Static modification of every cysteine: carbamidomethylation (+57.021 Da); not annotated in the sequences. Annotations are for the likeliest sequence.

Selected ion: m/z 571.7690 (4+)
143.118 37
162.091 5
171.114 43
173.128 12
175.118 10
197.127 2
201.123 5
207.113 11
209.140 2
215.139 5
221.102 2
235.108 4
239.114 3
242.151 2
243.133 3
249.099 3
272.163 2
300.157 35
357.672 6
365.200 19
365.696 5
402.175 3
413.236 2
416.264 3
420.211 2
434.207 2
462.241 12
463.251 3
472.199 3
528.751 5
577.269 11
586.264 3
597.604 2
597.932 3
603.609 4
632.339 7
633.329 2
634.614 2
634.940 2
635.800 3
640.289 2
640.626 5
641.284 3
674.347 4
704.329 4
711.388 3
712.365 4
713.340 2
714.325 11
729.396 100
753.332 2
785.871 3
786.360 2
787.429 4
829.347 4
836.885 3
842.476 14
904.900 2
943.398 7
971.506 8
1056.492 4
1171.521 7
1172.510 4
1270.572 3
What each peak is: {"y(1) +R": 175.118, "y(3) +WT": 462.241, "y(4) +D": 577.269, "y(5) +H": 714.325, "y(5)^2": 357.672, "y(6) +D": 829.347, "y(7) +N": 943.398, "y(7)^2": 472.199, "y(8) +I": 1056.492, "y(8)^2": 528.751, "y(9) +D": 1171.521, "y(9)^2": 586.264, "y(10) +V": 1270.572, "y(10)^2": 635.800, "y(11)^2 +H": 704.329, "y(14)^2 +HTY": 904.900, "y(14)^3": 603.609, "b(2) +FS": 235.108, "b(13)^2": 785.871, "a(2)": 207.113, "internal HTY": 402.175}
ID: FSIQHTYHVDINDHDWTR (0.99)
Formula: C102H142N30O31
Calculated monoisotopic mass: 2283.0457 Da
Mass error: +0.5 ppm
Matched intensity: 24%
Bond coverage: 12 of 17
Cleavage: one end was not made by the enzyme

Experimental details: Source organism: Homo sapiens. enzyme=trypsin. Instrument used: Q Exactive HF.